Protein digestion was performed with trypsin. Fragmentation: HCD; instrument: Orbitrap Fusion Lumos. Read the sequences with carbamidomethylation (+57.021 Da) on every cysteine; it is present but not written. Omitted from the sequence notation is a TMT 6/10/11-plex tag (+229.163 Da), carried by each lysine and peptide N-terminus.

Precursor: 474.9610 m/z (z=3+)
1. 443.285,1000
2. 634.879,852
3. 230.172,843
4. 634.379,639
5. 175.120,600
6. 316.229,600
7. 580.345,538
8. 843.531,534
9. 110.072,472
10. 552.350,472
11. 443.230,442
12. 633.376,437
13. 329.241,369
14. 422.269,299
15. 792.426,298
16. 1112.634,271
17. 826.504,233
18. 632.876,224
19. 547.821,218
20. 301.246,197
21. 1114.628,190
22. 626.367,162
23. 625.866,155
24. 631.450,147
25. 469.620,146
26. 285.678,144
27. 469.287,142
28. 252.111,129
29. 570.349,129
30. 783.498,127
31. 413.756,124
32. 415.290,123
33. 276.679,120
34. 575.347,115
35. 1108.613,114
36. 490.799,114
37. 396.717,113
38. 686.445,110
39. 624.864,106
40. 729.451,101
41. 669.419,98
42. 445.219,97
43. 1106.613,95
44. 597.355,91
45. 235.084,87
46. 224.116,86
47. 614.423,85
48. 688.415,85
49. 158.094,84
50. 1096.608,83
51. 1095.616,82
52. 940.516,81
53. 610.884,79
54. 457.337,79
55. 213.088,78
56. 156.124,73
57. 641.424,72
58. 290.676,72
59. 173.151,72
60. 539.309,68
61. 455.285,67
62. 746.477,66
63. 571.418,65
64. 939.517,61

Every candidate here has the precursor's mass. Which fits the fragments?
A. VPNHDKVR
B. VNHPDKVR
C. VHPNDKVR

Choose B, VNHPDKVR.

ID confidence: near certain
Fragment matches:
- y1, 175.12
- y3, 631.45
- y3^2, 316.23
- y4, 746.48
- y5, 843.53
- y5^2, 422.27
- y6^2, 490.80
- y7^2, 547.82
- b1, 329.24
- b2, 443.29
- b3, 580.35
- b3^2, 290.68
- b5, 792.43
- b5^2, 396.72
- b6^2, 575.35
- y1-NH3, 158.09
- y3-NH3, 614.42
- y4-NH3, 729.45
- y5-NH3, 826.50
- y5-NH3^2, 413.76
- y7-NH3^2, 539.31
- a1, 301.25
- a2, 415.29
- a3, 552.35
- parent-NH3^3, 469.29
- int PD, 213.09
- int NH-CO, 224.12
- int NH, 252.11
- int KV, 457.34
- int PDK, 570.35
- int PDKV, 669.42
- imm. H, 110.07
- cleaved tag, 230.17
- parent-NH3^3 M+1, 469.62